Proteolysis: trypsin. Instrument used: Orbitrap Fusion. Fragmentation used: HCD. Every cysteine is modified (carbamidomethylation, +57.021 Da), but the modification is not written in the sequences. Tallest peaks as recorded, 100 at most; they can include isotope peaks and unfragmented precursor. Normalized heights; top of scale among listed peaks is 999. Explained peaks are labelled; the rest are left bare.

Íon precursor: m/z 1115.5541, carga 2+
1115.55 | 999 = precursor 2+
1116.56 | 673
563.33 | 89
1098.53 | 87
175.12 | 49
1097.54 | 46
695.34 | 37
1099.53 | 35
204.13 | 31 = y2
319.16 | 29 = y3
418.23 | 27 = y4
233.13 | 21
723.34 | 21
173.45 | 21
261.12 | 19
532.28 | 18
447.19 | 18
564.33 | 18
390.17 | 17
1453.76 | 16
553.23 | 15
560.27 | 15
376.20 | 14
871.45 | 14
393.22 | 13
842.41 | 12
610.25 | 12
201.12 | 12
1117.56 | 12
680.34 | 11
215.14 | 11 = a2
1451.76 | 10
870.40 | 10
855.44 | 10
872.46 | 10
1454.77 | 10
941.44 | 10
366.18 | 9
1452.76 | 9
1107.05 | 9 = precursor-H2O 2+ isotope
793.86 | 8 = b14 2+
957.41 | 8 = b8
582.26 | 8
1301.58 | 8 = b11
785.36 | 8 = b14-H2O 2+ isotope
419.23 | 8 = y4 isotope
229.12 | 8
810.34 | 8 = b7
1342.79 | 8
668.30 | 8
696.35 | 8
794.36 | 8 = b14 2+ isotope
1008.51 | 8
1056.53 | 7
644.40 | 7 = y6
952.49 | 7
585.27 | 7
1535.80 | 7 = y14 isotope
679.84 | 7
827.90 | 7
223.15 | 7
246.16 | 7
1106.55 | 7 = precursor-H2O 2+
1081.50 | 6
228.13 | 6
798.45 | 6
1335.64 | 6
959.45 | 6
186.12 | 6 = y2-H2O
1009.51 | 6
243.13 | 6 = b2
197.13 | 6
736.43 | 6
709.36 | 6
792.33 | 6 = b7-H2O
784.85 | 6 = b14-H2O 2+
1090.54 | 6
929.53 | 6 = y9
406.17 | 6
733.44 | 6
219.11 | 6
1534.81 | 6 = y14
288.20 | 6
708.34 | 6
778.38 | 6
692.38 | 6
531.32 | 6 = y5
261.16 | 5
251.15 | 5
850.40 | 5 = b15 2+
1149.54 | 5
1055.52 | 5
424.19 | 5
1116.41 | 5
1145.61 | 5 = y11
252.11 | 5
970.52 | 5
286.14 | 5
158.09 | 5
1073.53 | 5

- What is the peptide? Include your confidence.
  {"ELDSNHNFKTDGIDLIVDGK": "secure"}

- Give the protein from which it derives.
  Cytosol non-specific dipeptidase (HMPREF3221_00395, A0A133P8R1), residues 85 to 104.